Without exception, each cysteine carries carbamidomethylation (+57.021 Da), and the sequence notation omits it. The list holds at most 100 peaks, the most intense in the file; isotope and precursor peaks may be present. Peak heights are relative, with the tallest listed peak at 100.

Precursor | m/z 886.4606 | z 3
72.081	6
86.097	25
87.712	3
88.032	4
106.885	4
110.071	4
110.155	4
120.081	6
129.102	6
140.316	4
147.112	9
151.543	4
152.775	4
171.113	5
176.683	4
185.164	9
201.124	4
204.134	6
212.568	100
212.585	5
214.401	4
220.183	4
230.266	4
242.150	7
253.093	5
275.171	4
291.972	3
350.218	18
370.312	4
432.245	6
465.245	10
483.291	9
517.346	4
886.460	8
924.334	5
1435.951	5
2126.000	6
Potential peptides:
* VIHDNFTIIEGLM[Oxidation]TTVHATTATQK | 60%
What each peak is: 86.097 imm L/I, 350.218 b3, 465.245 b4, 147.112 y1, 185.164 a2, 886.460 p^3, 72.081 imm V, 120.081 imm F, 129.102 y1-H2O, 110.071 imm H, 275.171 y2

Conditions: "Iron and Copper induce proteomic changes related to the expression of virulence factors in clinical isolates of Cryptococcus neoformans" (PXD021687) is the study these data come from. In terms of species, the sample is from Cryptococcus neoformans VNI. The study asks how combined iron and copper exposure changes the cytoplasmic proteome of two clinical isolates of Cryptococcus neoformans var. grubii VNI with high and low pathogenicity. Each isolate was grown in minimal medium with or without 50 µM iron plus 500 µM copper, in four biological replicates, and the conditions were compared by label-free quantitative proteomics. Experimental condition: strain: clinical isolate 2807 (VNI); material: cytoplasmic protein extract of yeast cells; medium: minimal medium. Digestion was done with trypsin. Measurements were performed with Q Exactive HF as the instrument.